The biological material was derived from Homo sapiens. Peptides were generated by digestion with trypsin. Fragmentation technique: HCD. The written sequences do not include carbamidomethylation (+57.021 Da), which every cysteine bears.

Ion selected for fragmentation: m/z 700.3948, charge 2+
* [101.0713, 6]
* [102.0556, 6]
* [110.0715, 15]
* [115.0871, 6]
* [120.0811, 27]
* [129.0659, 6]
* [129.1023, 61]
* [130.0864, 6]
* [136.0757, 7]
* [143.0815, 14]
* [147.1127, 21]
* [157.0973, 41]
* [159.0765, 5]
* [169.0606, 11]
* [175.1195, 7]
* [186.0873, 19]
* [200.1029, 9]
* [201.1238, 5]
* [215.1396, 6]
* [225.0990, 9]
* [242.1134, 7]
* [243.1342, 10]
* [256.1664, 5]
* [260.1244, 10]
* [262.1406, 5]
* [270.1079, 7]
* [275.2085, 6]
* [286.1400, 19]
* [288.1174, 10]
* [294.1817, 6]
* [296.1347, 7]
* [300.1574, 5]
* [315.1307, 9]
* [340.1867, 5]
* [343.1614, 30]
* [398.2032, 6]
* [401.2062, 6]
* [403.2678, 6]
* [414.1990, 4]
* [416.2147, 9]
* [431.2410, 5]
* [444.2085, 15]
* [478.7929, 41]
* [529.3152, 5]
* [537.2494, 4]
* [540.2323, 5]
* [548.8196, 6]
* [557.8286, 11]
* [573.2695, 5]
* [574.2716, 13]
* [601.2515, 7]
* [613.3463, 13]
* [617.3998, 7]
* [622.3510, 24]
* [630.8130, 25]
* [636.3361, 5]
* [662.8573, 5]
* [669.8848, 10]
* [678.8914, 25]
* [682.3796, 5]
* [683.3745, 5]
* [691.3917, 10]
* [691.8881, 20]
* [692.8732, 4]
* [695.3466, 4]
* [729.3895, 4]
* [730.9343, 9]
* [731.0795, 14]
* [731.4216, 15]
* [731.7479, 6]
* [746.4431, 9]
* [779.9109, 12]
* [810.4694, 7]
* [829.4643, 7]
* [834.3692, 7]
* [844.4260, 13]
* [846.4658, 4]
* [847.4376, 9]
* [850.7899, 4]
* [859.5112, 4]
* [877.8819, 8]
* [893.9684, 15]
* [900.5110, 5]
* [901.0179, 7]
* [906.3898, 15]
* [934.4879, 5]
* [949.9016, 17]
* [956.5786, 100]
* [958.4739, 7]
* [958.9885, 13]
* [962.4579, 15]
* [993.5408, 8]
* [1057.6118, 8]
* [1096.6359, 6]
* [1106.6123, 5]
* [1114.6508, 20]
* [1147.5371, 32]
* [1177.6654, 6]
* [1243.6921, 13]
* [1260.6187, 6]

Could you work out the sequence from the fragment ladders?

The precursor at m/z 700.3948 with charge 2+ has a neutral mass of 1398.775 Da.

y series from the C-terminal end, starting value H2O + H+ (19.018):
y1 147.1127: +128.0949 = K
y2 275.2085: +128.0958 = K
y3 403.2678: +128.0593 = Q
y5 617.3998: +214.1320 = perhaps L/I + T (order unknown)
y6 746.4431: +129.0433 = E
y8 956.5786: +210.1355 = perhaps L/I + P (order unknown)
y10 1114.6508: +158.0722 = perhaps A + S, or G + T (order unknown)
y11 1243.6921: +129.0413 = E
Last y ion to MH+: 156.09 = perhaps R, or G + V (order unknown)

Start at 1.007 (a proton) and follow the b series from the N-terminus:
b? 157.0973: +156.0900 = perhaps R, or G + V (order unknown)
b? 286.1400: +129.0427 = E
b? 343.1614: +57.0214 = G
b? 444.2085: +101.0471 = T

What the steps support is (156.0900 Da)EGT(210.1355 Da)E(214.1320 Da)QKK; they leave the rest open.

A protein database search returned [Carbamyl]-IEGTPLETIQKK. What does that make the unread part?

[Carbamyl]-I weighs 156.090, for the gap of 156.0900.
PL weighs 210.137, for the gap of 210.1355.
TI weighs 214.132, for the gap of 214.1320.
Peptide mass: 1398.772 Da (calculated).

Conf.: near certain
Fragment ions: y1 = 147.11, y2 = 275.21, y3 = 403.27, y5 = 617.40, y6 = 746.44, y8 = 956.58, y8(2+) = 478.79, y9(2+) = 529.32, y10 = 1114.65, y10(2+) = 557.83, y11 = 1243.69, y11(2+) = 622.35, b1 = 157.10, b2 = 286.14, b3 = 343.16, b4 = 444.21, y1-NH3 = 130.09, y10-H2O = 1096.64, y10-H2O(2+) = 548.82, y11-H2O(2+) = 613.35, b6-H2O = 636.34, a1 = 129.10, a4 = 416.21, precursor-H2O(2+) = 691.39, precursor-NH3(2+) = 691.89, internal-GT = 159.08, internal-TI = 215.14, internal-LE = 243.13, internal-EGT-H2O = 270.11, internal-EGT = 288.12, internal-PLE = 340.19, internal-PLETIQ = 682.38, immonium Q = 101.07, immonium E = 102.06